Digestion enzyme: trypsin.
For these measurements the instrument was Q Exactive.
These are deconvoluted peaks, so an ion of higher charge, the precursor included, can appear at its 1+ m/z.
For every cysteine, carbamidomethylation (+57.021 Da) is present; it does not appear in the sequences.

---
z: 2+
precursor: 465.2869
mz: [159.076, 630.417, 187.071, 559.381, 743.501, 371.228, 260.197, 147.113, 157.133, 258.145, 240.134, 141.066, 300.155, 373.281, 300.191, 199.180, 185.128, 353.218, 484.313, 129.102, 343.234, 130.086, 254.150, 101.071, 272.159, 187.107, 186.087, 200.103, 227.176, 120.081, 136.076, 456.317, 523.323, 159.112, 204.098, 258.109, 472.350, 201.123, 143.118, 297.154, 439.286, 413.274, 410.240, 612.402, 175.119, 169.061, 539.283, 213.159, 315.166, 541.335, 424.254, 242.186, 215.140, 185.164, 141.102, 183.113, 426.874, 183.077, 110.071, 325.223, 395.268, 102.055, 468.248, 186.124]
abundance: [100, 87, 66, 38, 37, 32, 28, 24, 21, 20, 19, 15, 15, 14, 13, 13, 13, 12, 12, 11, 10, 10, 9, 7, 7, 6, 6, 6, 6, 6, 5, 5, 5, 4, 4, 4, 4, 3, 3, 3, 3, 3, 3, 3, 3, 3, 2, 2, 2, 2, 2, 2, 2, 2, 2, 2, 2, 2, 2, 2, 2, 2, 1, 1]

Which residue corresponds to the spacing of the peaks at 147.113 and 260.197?
Delta = 113.084; match: leucine or isoleucine (L/I) (residue mass 113.084).

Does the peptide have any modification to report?
None.

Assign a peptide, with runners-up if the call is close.
- DALASVIIK - 0.99

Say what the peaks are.
mz,ion
159.076,a(2)+
630.417,y(6)+
187.071,b(2)+
559.381,y(5)+
743.501,y(7)+
371.228,int(LASV)
260.197,y(2)+
147.113,y(1)+
157.133,int(AL-CO)
258.145,int(ASV)
240.134,int(ASV-H2O)
300.155,b(3)+
373.281,y(3)+
300.191,int(SVI)
199.180,int(II-CO)
185.128,int(AL)
129.102,y(1)-H2O+
130.086,y(1)-NH3+
272.159,a(3)+
187.107,int(SV)
227.176,int(II)
159.112,int(SV-CO)
472.350,y(4)+
413.274,int(SVII)
612.402,y(6)-H2O+
169.061,b(2)-H2O+
539.283,b(6)-H2O+
213.159,int(VI)
242.186,y(2)-H2O+
185.164,int(VI-CO)

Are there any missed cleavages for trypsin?
Missed sites: 0.

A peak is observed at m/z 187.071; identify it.
The identity of the m/z 187.071 peak is b(2)+: the first 2 residues (DA), charge 1+.